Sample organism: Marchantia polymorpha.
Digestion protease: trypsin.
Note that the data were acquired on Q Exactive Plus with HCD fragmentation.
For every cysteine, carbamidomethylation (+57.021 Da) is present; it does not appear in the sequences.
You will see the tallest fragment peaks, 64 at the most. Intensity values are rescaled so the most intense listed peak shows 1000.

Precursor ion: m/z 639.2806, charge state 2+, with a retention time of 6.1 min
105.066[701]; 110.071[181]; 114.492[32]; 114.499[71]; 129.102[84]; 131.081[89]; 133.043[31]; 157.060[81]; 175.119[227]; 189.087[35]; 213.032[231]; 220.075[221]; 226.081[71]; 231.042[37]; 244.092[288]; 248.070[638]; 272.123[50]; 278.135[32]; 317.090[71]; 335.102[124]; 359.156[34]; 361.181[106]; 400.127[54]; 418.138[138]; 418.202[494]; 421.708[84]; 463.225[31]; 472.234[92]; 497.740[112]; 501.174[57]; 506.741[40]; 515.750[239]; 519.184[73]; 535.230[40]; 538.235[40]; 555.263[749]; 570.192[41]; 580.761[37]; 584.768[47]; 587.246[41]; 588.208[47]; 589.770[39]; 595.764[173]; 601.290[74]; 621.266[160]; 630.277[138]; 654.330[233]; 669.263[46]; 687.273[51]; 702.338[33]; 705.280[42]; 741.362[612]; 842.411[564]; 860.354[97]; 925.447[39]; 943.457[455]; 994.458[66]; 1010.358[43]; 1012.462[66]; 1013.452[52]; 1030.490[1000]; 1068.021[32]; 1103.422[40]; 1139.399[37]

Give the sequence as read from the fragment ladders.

The precursor at m/z 639.2806 with charge 2+ has a neutral mass of 1276.547 Da.

Start at 19.018 (water plus a proton) and follow the y series from the C-terminus:
y1 175.119: +156.101 = R
y? 361.181: +186.062 = a gap that fits W, or A + D, or E + G (order open)
y? 418.202: +57.021 = G
y? 555.263: +137.061 = H
y? 654.330: +99.067 = V
y? 741.362: +87.032 = S
y? 842.411: +101.049 = T
y? 943.457: +101.046 = T
y? 1030.490: +87.033 = S
Remainder from the last y ion to MH+: 247.06 = a gap that fits C(+57.02) + S (order open)

b ladder from the N-terminus, baseline proton = 1.007:
b2 248.070: +247.063 = a gap that fits C(+57.02) + S (order open)
b3 335.102: +87.032 = S
b? 860.354: +525.252 = residues not identified by this step

These singly charged ions give only part of the sequence: {247.063}STTSVHG{186.062}R.

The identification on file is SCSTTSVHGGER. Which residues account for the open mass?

SC[Carbamidomethyl] weighs 247.063, for the gap of 247.063.
GE weighs 186.064, for the gap of 186.062.
Calculated mass 1276.547 Da; observed 1276.547 Da.

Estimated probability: 99%
Assignments:
- 175.119: y1
- 361.181: y3
- 418.202: y4
- 555.263: y5
- 654.330: y6
- 741.362: y7
- 842.411: y8
- 421.708: y8(2+)
- 943.457: y9
- 472.234: y9(2+)
- 1030.490: y10
- 515.750: y10(2+)
- 595.764: y11(2+)
- 248.070: b2
- 335.102: b3
- 860.354: b8
- 538.235: y5-NH3
- 925.447: y9-H2O
- 463.225: y9-H2O(2+)
- 506.741: y10-H2O(2+)
- 587.246: y11-NH3(2+)
- 317.090: b3-H2O
- 418.138: b4-H2O
- 519.184: b5-H2O
- 705.280: b7-H2O
- 220.075: a2
- 630.277: precursor-H2O(2+)
- 189.087: int. ST
- 226.081: int. GGE-H2O
- 244.092: int. GGE
- 110.071: immonium H
- 133.043: immonium C(cam)